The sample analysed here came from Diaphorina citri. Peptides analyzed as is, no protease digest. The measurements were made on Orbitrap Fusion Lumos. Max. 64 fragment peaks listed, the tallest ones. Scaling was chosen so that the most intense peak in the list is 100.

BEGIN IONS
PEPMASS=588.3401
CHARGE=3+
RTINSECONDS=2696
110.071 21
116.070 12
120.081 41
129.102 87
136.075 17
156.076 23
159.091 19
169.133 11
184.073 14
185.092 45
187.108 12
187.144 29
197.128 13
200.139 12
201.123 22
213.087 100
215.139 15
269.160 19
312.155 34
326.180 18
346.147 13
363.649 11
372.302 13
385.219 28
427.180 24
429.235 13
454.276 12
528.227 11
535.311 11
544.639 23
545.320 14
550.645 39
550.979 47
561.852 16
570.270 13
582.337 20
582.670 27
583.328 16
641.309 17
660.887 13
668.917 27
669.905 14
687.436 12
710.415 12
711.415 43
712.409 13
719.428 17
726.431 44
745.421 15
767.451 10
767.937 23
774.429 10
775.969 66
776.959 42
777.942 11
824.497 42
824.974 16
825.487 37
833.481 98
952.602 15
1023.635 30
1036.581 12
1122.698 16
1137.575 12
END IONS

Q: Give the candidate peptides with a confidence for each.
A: PDVDTLVAKLKEKGHI (99%)

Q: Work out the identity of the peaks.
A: Imm-H = 110.071; a2 = 185.092; int TL-CO = 187.144; int TL-H2O = 197.128; int AK = 200.139; b2 = 213.087; int TL = 215.139; y2 = 269.160; b3 = 312.155; y3 = 326.180; b4 = 427.180; int VDTL = 429.235; y4 = 454.276; b5 = 528.227; y10^2 = 561.852; parent-H2O^3 = 582.337; parent-NH3^3 = 582.670; y5 = 583.328; b6 = 641.309; y12^2 = 668.917; b13-H2O^2 = 710.415; y6 = 711.415; b13^2 = 719.428; y13^2 = 726.431; y14-NH3^2 = 767.451; y14^2 = 775.969; y7 = 824.497; y15-NH3^2 = 824.974; y15^2 = 833.481; y8 = 952.602; y9 = 1023.635; y10 = 1122.698